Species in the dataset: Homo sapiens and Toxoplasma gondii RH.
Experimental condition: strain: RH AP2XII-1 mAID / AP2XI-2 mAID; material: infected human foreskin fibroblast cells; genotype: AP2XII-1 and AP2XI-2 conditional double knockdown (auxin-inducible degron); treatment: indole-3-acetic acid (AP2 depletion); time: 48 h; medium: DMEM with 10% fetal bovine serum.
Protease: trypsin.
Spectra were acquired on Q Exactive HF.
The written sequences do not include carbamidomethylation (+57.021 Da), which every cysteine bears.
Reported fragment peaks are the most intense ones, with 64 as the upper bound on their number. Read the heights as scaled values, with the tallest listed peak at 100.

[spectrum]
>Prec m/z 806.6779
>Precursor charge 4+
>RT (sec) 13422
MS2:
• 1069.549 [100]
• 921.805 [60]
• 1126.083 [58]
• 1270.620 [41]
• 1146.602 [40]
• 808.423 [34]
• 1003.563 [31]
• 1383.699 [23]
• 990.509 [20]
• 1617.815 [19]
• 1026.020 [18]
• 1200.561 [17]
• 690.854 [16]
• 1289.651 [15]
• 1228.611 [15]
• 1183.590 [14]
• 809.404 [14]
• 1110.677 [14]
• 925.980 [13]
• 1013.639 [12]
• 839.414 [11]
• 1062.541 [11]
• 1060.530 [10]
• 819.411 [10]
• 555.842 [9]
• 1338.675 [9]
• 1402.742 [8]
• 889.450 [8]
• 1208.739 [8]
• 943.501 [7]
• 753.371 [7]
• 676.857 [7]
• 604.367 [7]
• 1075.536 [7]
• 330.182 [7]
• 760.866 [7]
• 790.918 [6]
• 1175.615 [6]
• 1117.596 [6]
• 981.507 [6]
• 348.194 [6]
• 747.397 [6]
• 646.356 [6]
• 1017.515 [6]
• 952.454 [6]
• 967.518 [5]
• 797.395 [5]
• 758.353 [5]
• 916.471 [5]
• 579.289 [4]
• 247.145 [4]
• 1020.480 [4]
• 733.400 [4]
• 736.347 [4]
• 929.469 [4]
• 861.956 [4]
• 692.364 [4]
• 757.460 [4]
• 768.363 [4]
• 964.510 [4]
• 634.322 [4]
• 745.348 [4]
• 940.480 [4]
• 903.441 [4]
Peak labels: 753.371 is y6, 967.518 is y8 +TL, 1183.590 is y10 +SE, 1270.620 is y11 +S, 1383.699 is y12 +I, 692.364 is y12 2+, 1617.815 is y14 +PH, 809.404 is y14 2+, 1228.611 is y22 2+, 819.411 is y22 3+, 889.450 is y24 3+ +PL, 921.805 is y25 3+ +P, 247.145 is b2 +VF, 348.194 is b3 +T, 736.347 is y6-NH3, 330.182 is b3-H2O
Peptide matches:
#1 VFTLPPLPYAHDALAPHISSETLQFHHGK - 0.90
Formula: C151H223N39O40; Monoisotopic mass: 3222.6615 Da; Cleavages seen: 11 of 28; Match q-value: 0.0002; Source protein: Superoxide dismutase (BN1205_101410, A0A0F7V5R2); Protein's organism: Toxoplasma gondii; Precursor neutral mass: 3222.682 Da; Stretches of unproven order: V1-F2, P6-L7, P8-A15, P16-H17, S20-E21, T22-L23, Q24-K29